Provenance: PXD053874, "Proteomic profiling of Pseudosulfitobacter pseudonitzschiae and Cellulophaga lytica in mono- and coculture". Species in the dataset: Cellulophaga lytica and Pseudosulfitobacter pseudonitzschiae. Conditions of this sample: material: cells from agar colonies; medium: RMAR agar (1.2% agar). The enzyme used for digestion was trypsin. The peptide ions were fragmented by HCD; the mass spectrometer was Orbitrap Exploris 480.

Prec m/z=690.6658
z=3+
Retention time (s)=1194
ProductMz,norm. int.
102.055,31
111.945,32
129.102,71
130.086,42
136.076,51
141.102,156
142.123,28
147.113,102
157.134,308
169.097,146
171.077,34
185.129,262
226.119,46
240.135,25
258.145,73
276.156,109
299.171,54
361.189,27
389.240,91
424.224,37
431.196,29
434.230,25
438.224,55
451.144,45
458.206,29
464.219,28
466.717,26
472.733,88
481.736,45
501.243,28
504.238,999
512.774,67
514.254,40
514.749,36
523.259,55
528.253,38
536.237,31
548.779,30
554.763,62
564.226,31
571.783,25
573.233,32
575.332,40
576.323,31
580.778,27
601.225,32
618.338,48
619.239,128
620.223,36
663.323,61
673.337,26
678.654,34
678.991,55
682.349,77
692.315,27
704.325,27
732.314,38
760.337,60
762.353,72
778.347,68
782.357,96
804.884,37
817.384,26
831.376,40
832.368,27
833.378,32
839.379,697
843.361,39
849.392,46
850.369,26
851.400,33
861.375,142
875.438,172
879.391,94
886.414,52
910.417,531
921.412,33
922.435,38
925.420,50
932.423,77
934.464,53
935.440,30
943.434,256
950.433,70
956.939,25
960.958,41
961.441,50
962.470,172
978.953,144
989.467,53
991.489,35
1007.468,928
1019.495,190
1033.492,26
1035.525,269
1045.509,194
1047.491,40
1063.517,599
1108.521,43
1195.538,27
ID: LANYRQESTPAGYDDIEK
Certainty: confident, 99%
Modified residues: none | Elemental formula: C89H136N24O33 | Calculated mass: 2068.9702 Da | Backbone bonds with an ion: 14 of 17 | Organism: Cellulophaga lytica | Neutral mass: 2068.976 Da
What each peak is:
E immonium 102.055
y1-H2O 129.102
y1-NH3 130.086
Y immonium 136.076
PA-CO internal 141.102
y1 147.113
a2 157.134
PA internal 169.097
b2 185.129
PAG internal 226.119
y2-H2O 258.145
y2 276.156
b3 299.171
y3 389.240
b7^2 438.224
GYDD internal 451.144
b8-H2O^2 472.733
b8^2 481.736
RQES internal 501.243
y9^2 504.238
b9-H2O^2 523.259
y10^2 554.763
b10-H2O^2 571.783
b5 618.338
PAGYDD internal 619.239
y6 782.357
y14^2 804.884
b15-H2O^2 832.368
y7 839.379
b7 875.438
y15^2 886.414
y8 910.417
y16^2 943.434
b8 962.470
y17^2 978.953
y9-H2O 989.467
y9 1007.468
a9 1035.525
b9-H2O 1045.509
b9 1063.517
y10 1108.521